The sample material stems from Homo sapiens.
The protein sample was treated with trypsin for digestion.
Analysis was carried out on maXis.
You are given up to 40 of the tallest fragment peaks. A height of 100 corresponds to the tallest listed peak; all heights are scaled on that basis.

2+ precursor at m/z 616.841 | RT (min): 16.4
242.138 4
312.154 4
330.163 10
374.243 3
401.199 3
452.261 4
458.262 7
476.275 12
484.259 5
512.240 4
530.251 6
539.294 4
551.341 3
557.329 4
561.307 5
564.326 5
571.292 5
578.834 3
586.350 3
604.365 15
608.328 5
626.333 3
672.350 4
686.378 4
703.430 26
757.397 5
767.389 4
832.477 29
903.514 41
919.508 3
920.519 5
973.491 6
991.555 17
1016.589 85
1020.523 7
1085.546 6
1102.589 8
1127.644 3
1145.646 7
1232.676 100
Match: SELAEVKDTLK
Est. probability: 99%
Close rivals: none close
Cleavages seen: 8 of 10 | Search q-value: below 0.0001 | Taxon: Homo sapiens
Annotation: 476.275 (y4), 604.365 (y5), 703.430 (y6), 832.477 (y7), 903.514 (y8), 452.261 (y8 2+), 1016.589 (y9), 1145.646 (y10), 330.163 (b3), 401.199 (b4), 530.251 (b5), 757.397 (b7), 973.491 (b9), 458.262 (y4-H2O), 586.350 (y5-H2O), 1127.644 (y10-H2O), 564.326 (y10-H2O 2+), 312.154 (b3-H2O), 512.240 (b5-H2O), 608.328 (prec-NH3 2+), 1232.676 (prec)